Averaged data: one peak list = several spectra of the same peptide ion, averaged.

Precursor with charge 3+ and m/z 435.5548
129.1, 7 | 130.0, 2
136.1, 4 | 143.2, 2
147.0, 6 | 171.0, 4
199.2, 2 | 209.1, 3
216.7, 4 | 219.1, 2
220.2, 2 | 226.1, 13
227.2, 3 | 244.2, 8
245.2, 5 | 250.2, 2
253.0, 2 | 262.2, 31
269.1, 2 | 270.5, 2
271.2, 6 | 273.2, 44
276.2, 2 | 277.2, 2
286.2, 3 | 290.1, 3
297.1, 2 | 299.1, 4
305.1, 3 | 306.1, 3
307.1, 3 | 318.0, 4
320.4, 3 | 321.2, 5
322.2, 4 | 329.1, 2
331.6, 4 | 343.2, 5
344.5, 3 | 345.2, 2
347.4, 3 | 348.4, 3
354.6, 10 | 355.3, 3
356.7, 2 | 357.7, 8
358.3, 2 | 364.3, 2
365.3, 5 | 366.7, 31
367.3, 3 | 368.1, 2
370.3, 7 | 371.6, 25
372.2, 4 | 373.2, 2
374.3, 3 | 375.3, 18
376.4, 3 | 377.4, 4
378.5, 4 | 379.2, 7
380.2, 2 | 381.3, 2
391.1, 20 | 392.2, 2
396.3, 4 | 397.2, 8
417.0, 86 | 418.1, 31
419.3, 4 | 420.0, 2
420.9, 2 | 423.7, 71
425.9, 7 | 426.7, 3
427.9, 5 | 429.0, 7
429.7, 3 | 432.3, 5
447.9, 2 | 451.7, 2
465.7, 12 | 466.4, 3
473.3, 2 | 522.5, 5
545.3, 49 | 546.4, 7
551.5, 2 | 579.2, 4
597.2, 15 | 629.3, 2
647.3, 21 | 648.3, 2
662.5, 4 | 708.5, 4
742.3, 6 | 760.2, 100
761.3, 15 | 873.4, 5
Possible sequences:
* KIS(+79.97)STYLGIDK	60%
* KISS(+79.97)TYLGIDK	35%
Matched peaks (top candidate): 147.0 y1 +K | 262.2 y2 +D | 375.3 y3 +I | 432.3 y4 +G | 545.3 y5 +L | 273.2 y5^2+ | 708.5 y6 +Y | 354.6 y6^2+ | 597.2 b5 | 760.2 b6 +Y | 873.4 b7 +L | 465.7 b8^2+ +G | 244.2 y2-18 | 371.6 b6-18^2+ | 417.0 b8-98^2+ | 473.3 b9-98^2+ | 136.1 immonium Y | 376.4 y3 isotope | 546.4 y5 isotope | 761.3 b6 isotope

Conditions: Sample from Plasmodium falciparum. Precursor fragmentation: CID. Fragment tolerance: 0.5 m/z.